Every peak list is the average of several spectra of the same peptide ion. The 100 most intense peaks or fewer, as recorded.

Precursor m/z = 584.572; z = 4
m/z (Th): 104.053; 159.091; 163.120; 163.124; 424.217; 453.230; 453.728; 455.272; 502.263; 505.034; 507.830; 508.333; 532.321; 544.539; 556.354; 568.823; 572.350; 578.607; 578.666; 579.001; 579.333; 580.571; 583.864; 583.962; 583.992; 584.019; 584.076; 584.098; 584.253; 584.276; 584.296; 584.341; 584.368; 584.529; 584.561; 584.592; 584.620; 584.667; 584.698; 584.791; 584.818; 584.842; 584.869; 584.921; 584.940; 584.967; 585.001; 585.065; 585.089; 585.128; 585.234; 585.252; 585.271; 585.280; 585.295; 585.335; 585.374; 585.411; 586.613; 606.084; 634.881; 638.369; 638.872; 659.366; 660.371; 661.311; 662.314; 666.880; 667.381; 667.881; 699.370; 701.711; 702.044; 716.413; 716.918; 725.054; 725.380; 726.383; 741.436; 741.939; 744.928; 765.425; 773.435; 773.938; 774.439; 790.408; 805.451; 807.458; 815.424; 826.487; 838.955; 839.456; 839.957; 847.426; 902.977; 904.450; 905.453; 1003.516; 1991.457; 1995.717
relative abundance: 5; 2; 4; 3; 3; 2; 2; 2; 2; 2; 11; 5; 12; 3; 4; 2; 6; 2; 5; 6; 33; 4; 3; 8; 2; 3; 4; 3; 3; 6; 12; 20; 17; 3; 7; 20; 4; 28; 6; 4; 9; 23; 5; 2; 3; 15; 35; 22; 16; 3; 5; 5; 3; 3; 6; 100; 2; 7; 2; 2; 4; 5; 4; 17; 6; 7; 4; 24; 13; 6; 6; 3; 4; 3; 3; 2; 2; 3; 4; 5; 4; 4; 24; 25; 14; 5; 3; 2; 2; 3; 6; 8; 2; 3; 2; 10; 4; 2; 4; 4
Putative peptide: [iTRAQ4plex]-LGAC[Carbamidomethyl]LMGGVGNM[Oxidation]PIK[iTRAQ4plex]PGSK[iTRAQ4plex]
Confidence in the match: very high, 99%
Mods: an iTRAQ 4-plex tag on the N-terminus, carbamidomethylation on C4, oxidation on M12, an iTRAQ 4-plex tag on K15 and an iTRAQ 4-plex tag on K19; Theoretical neutral mass: 2334.2587 Da; Matched intensity: 29%; Cleavages seen: 8 of 18; Residues the ladder does not order: L1-L5, N11-M12, P13-K15, P16-K19
Identified fragments: imm M 104.053; y7^2+ 507.830; y7^2+ iso1 508.333; y4 532.321; y10-CH4SO^2+ 634.881; y9^2+ 638.369; y9^2+ iso1 638.872; b5 659.366; b5 iso1 660.371; y10^2+ 666.880; y10^2+ iso1 667.381; y10^2+ iso2 667.881; y11^2+ 716.413; y11^2+ iso1 716.918; y13-CH4SO^2+ 741.436; y13-CH4SO^2+ iso1 741.939; y12^2+ 744.928; y13^2+ 773.435; y13^2+ iso1 773.938; y13^2+ iso2 774.439; b6 790.408; y14^2+ 838.955; y14^2+ iso1 839.456; y14^2+ iso2 839.957; b7 847.426; b8 904.450; b8 iso1 905.453; b9 1003.516

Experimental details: Biological source: Plasmodium falciparum. The experiment used HCD for fragmentation.